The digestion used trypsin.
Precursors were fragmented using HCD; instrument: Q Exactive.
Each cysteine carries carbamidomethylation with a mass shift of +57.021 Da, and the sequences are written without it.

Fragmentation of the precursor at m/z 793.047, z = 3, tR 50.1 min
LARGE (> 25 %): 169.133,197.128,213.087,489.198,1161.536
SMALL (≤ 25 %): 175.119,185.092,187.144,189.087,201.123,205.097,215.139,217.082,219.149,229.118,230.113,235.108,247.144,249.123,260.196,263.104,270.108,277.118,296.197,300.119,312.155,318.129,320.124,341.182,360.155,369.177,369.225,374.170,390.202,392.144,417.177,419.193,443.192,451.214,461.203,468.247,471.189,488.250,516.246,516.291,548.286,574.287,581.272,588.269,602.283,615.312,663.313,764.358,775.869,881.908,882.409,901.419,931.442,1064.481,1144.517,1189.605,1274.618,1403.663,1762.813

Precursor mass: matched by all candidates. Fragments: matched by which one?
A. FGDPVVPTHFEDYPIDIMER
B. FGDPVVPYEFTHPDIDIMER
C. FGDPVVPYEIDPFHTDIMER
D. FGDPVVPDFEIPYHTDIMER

Candidate D. b and y ions matched in the spectrum: 11 for A, 11 for B, 14 for C and 20 for D.

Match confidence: 0.99
Labelled peaks:
175.119,y1
548.286,y4
663.313,y5
764.358,y6
901.419,y7
451.214,y7 2+
1064.481,y8
1161.536,y9
581.272,y9 2+
1274.618,y10
1403.663,y11
775.869,y12 2+
1762.813,y14
881.908,y14 2+
931.442,y15 2+
205.097,b2
320.124,b3
417.177,b4
516.246,b5
615.312,b6
374.170,y6-NH3 2+
1144.517,y9-NH3
488.250,a5
270.108,internal GDP
296.197,internal PVV
312.155,internal DPV
360.155,internal PDF
369.177,internal GDPV
390.202,internal FEI
392.144,internal DFE
461.203,internal TDIM
489.198,internal PDFE
602.283,internal PDFEI
882.409,y14 2+ M+1